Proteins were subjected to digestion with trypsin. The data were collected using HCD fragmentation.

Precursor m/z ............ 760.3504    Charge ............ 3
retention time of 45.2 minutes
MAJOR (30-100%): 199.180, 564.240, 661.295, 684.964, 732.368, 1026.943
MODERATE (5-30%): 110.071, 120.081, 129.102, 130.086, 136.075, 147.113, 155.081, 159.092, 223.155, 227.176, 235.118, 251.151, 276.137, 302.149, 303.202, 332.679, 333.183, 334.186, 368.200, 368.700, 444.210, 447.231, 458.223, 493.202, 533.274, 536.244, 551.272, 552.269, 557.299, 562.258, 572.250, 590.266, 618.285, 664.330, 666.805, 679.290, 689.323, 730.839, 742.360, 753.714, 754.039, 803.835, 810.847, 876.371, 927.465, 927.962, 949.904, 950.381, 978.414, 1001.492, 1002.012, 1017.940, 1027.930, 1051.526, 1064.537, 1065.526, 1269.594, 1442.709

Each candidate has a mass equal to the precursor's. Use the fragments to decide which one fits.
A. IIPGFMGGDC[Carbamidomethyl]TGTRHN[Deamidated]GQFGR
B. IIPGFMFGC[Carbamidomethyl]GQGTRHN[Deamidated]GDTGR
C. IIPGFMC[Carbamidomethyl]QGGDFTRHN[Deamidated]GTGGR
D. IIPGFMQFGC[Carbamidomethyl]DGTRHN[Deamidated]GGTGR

C. How many b and y ions does each candidate match? 6 for A, 8 for B, 11 for C and 9 for D.

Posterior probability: 98%
Annotation:
110.071,immonium H
120.081,immonium F
199.180,a(2)
227.176,b(2)
302.149,internal PGF
447.231,y(5)
552.269,y(10)++
562.258,y(6)
666.805,y(13)++
684.964,y(19)+++
730.839,y(14)++
810.847,y(15)++
876.371,y(16)++
949.904,y(17)++
978.414,y(18)++
1017.940,y(19)-H2O++
1026.943,y(19)++